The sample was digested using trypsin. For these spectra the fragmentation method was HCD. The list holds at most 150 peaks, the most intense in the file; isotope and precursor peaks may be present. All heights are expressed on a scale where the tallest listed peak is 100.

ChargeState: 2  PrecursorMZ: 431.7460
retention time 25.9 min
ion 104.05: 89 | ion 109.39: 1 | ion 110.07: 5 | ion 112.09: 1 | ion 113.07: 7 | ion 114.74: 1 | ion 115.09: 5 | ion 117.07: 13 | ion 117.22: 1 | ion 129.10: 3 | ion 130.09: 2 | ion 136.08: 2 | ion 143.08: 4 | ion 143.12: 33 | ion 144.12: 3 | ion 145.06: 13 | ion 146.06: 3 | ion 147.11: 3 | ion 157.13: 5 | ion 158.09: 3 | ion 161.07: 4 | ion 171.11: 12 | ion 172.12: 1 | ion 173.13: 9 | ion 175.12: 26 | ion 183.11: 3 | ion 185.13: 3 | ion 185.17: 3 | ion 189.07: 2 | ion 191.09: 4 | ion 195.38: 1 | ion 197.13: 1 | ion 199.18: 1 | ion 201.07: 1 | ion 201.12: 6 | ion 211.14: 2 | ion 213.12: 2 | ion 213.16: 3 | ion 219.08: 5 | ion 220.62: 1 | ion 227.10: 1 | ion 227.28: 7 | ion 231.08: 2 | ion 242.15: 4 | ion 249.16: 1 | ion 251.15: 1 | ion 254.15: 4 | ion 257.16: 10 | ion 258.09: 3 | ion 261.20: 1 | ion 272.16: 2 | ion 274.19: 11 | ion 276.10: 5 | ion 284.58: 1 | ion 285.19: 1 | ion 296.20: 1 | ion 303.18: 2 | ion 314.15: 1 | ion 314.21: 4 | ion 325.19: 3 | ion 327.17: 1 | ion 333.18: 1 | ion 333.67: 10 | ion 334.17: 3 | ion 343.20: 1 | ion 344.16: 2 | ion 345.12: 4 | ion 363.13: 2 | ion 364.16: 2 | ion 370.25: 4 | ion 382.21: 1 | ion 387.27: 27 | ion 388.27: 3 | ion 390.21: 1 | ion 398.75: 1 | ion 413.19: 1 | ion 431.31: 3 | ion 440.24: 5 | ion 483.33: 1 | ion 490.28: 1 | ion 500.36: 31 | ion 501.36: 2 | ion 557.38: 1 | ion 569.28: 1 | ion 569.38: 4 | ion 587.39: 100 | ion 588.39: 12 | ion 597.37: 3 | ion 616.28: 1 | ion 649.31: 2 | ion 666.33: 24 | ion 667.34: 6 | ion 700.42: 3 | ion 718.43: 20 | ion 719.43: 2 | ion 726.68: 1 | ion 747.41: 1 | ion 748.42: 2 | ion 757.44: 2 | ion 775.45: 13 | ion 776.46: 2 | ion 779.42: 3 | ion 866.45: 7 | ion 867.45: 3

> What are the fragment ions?
- y1, 175.12
- y2, 274.19
- y3, 387.27
- y4, 500.36
- y5, 587.39
- y6, 718.43
- y7, 775.45
- b2, 145.06
- b3, 276.10
- b4, 363.13
- y1-17, 158.09
- y2-17, 257.16
- y3-17, 370.25
- y4-17, 483.33
- y5-18, 569.38
- y5-18^2, 285.19
- y6-18, 700.42
- y7-18, 757.44
- b3-18, 258.09
- b4-18, 345.12
- a2, 117.07
- internal GM-28, 161.07
- internal SL-28, 173.13
- internal SL-18, 183.11
- internal IV-28, 185.17
- internal GM, 189.07
- internal MS-28, 191.09
- internal MS-18, 201.07
- internal SL, 201.12
- internal IV, 213.16
- internal MS, 219.08
- internal SLI-18, 296.20
- internal SLI, 314.21
- imm(M), 104.05
- imm(R-17), 112.09
- b2 iso1, 146.06
- y3 iso1, 388.27
- y4 iso1, 501.36
- y5 iso1, 588.39
- y6 iso1, 719.43
- y7 iso1, 776.46

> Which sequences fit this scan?
SGMSLIVR, probability 0.99

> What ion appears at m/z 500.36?
m/z 500.36 is assigned as y4, that is, the last 4 residues (LIVR), charge 1+.

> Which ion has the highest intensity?
That peak, m/z 587.39, is y5: the last 5 residues (SLIVR), charge 1+.

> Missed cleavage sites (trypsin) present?
Count: 0.

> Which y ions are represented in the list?
y1, y2, y3, y4, y5, y6 and y7.